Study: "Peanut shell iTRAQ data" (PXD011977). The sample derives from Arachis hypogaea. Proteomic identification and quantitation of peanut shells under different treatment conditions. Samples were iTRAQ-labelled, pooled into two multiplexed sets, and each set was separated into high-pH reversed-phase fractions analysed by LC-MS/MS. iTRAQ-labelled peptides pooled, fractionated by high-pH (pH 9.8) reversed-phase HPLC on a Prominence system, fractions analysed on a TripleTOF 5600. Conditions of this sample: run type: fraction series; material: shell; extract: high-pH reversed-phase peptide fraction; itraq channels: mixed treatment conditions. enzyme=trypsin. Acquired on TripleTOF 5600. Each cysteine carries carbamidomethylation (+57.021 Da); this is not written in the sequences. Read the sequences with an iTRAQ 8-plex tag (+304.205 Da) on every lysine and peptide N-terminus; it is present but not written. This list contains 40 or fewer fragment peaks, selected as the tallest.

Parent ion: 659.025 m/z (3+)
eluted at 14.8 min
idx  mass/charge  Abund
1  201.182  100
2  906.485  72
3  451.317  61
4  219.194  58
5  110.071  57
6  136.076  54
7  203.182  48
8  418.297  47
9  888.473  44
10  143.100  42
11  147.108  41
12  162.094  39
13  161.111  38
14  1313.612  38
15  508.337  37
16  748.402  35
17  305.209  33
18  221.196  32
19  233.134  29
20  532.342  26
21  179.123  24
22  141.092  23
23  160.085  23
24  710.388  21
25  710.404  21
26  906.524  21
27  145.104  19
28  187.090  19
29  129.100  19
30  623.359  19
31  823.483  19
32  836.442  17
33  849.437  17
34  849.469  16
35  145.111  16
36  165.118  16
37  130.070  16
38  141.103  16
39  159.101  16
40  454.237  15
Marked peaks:
- 451.317: y1
- 508.337: y2
- 623.359: y3
- 710.404: y4
- 823.483: y5
- 418.297: b1
- 532.342: b2
- 748.402: b4
- 849.469: b5
- 906.485: b6
- 906.524: y6-CH4SO
- 888.473: b6-H2O
Candidate: LNTDTGVM[Oxidation]LSDGK - 0.99
Modified residues: oxidation on M8
Calculated mass: 1974.0553 Da
Intensity explained: 32%
Cleavages seen: 10 of 12
Protein: Alcohol dehydrogenase 1 (Ahy_B08g094338, A0A444Y8L6)
Location: 121-133
Protein's organism: Arachis hypogaea